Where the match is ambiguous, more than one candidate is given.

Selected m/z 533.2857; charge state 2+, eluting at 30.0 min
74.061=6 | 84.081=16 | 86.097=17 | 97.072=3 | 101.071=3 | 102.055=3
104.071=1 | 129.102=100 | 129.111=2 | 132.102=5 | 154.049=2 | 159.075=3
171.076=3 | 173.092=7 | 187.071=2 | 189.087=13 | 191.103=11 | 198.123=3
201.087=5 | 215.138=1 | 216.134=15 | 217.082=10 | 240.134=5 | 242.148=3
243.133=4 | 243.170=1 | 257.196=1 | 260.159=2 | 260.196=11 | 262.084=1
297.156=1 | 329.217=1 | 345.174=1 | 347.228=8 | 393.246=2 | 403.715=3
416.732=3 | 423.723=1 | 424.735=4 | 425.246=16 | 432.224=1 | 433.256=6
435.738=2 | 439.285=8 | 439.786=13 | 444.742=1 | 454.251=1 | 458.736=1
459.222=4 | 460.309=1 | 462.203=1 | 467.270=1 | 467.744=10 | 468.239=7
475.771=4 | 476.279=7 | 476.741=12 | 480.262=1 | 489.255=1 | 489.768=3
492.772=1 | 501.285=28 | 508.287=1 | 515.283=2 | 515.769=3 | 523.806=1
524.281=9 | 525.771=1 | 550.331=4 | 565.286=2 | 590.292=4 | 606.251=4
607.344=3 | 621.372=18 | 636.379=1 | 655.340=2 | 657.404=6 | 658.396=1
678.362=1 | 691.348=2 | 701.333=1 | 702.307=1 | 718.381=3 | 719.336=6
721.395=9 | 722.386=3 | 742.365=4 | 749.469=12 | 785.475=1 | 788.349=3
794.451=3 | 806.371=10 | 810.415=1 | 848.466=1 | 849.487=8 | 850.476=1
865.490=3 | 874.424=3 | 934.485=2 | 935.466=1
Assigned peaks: y1 +L 132.102, y2 +K 260.196, y3 +S 347.228, y4 +I 460.309, y5 +M(ox) 607.344, y6 +N 721.395, y7 +K 849.487, y7^2+ 425.246, y8^2+ +E 489.768, b2 +SE 217.082, b3 +K 345.174, b4 +N 459.222, b5 +M(ox) 606.251, b6 +I 719.336, b7 +S 806.371, b8 +K 934.485, b8^2+ 467.744, y2-17 243.170, y3-18 329.217, y7-64^2+ 393.246, y7-17^2+ 416.732, b6-64 655.340, b6-18 701.333, b6-17 702.307, b7-18 788.349, b8-18^2+ 458.736, a2 189.087, a6 691.348, p-64^2+ 501.285, p-18^2+ 524.281, int NM(ox)IS 462.203, K-17 immonium 84.081, L/I immonium 86.097, E immonium 102.055
Candidate: SEKNM(ox)ISKL, 99%
PTMs: oxidation on M5
Monoisotopic mass: 1064.5536 Da
Mass error: +3.0 ppm
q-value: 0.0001
Protein match: Cullin-3 (CUL3, Q13618)
Protein's organism: Homo sapiens
Measured neutral mass: 1064.557 Da
Residues the ladder does not order: none

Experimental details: Sample species: Homo sapiens. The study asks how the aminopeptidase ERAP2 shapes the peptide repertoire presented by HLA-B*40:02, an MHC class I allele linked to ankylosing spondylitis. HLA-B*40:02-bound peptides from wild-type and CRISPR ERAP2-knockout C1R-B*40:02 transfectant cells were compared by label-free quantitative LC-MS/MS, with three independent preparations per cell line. The sample: strain: HMy2.C1R transfected with HLA-B*40:02; material: B lymphoblastoid cells; extract: HLA class I-bound peptides (W6/32 immunoaffinity, acid elution). The spectra come from peptides that were not subjected to protease digestion. MS2 spectra: HCD, acquired on Q Exactive.